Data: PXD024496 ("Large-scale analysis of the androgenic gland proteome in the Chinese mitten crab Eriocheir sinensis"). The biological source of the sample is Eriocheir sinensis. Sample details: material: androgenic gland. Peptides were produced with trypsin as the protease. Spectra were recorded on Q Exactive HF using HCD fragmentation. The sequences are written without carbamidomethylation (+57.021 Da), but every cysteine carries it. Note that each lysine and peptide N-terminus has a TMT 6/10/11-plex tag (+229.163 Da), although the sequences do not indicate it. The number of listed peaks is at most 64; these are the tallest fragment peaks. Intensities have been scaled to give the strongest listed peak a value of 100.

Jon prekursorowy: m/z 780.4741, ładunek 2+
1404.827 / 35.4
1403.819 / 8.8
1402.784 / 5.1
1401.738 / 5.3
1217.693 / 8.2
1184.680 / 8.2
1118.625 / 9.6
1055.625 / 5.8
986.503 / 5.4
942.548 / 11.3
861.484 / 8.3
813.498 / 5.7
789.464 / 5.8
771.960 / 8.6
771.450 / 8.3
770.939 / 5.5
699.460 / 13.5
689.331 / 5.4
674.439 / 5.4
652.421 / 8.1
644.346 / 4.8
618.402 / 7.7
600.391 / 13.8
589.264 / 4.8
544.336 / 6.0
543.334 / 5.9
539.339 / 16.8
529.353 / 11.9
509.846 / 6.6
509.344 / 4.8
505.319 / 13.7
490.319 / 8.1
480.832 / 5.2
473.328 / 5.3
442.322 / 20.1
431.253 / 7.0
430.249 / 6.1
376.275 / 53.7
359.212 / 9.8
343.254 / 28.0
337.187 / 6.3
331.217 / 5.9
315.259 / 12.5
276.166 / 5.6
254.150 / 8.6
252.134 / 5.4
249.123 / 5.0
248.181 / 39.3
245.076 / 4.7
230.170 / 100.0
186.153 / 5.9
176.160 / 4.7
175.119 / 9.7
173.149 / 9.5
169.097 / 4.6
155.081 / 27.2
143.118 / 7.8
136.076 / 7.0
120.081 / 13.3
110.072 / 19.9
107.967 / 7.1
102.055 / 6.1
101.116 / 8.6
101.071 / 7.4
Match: LVSAVNEIEK, probability 0.99
Calculated monoisotopic mass: 1558.9336 Da
Precursor mass error: +0.0 ppm
Explained intensity: 46%
Bonds covered: 9 of 9
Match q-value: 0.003
From protein: Arginine kinase (Q9NH48)
Precursor neutral mass: 1558.934 Da
Annotation: y1 376.275 | y2 505.319 | y3 618.402 | y5 861.484 | y8 1118.625 | y9 1217.693 | b1 343.254 | b2 442.322 | b3 529.353 | b4 600.391 | b5 699.460 | b6 813.498 | b7 942.548 | b8 1055.625 | b9 1184.680 | a1 315.259 | precursor-NH3^2+ 771.960 | immonium E 102.055 | whole tag 230.170